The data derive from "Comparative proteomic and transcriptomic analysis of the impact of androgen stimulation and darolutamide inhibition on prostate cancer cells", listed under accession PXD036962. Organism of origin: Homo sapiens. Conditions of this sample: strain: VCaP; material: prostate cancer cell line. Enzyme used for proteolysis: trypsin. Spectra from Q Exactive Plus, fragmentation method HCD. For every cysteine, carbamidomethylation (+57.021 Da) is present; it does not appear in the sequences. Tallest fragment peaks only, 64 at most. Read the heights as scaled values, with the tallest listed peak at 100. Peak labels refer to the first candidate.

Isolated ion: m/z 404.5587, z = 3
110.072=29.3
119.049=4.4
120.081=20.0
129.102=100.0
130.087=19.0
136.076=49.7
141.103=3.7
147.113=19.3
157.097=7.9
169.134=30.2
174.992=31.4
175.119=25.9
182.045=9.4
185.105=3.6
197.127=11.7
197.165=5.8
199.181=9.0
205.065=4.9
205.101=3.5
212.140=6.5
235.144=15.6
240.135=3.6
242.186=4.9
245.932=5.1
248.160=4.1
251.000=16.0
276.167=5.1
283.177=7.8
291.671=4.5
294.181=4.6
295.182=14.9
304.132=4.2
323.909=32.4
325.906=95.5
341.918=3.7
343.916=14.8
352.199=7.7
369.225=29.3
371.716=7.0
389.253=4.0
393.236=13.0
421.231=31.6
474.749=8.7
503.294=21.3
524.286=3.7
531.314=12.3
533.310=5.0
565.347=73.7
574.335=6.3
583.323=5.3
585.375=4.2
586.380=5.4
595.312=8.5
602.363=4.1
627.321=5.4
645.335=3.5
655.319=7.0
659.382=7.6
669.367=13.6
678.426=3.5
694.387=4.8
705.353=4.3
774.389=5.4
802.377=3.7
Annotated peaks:
y(1)+	147.113
y(5)+	595.312
y(6)+	694.387
b(1)+	185.105
b(3)+	421.231
y(1)-H2O+	129.102
y(1)-NH3+	130.087
y(2)-H2O+	242.186
y(5)-CH4SO+	531.314
a(3)+	393.236
H immonium	110.072
Peptide call: [Formyl]-RVHPVSTM[Oxidation]IK, 30% or another sequence or form, 70%